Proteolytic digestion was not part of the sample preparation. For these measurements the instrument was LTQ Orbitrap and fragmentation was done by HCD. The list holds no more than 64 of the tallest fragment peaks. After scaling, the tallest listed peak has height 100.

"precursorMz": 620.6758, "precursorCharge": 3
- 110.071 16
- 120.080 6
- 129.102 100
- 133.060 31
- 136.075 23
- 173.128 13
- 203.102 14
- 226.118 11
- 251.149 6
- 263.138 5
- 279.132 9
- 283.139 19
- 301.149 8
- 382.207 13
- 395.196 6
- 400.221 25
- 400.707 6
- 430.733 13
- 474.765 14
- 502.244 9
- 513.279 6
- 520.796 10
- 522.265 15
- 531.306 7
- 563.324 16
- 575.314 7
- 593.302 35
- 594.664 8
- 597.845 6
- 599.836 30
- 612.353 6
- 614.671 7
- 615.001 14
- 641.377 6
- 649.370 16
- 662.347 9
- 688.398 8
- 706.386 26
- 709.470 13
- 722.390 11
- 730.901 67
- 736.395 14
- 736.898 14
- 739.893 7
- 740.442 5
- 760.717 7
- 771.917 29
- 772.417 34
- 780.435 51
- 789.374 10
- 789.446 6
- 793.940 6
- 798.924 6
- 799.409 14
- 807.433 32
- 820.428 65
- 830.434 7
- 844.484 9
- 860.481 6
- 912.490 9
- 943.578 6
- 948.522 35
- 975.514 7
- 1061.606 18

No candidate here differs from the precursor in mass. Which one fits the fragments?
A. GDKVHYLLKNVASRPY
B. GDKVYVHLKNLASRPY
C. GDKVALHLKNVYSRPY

B, GDKVYVHLKNLASRPY.

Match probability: 99%
Fragment ions:
ion	m/z
y12 2+	730.901
y7	820.428
y13 2+	780.435
y8	948.522
y5	593.302
y13-NH3 2+ 13C	772.417
y10 2+	599.836
y13-NH3 2+	771.917
y6	706.386
b4	400.221
imm. Y	136.075
b3-H2O	283.139
y9	1061.606
imm. H	110.071
y14 3+	563.324
y11 2+	649.370
y4	522.265
prec-NH3 3+	615.001
b7	799.409
y8 2+	474.765
b4-H2O	382.207
y12-NH3 2+	722.390
b9 2+	520.796
b8	912.490
y2	279.132
y14 2+	844.484
b6	662.347
b3	301.149
y9 2+	531.306
prec-H2O 3+	614.671
internal YVHL	513.279
internal HL	251.149
internal VY	263.138
Probably mixed in: RPKDYEVDATLKSLNN, charge 3, m/z 621.66; its peaks: y1 133.060, y5 575.314, y6 688.398, y7 789.446, y8 860.481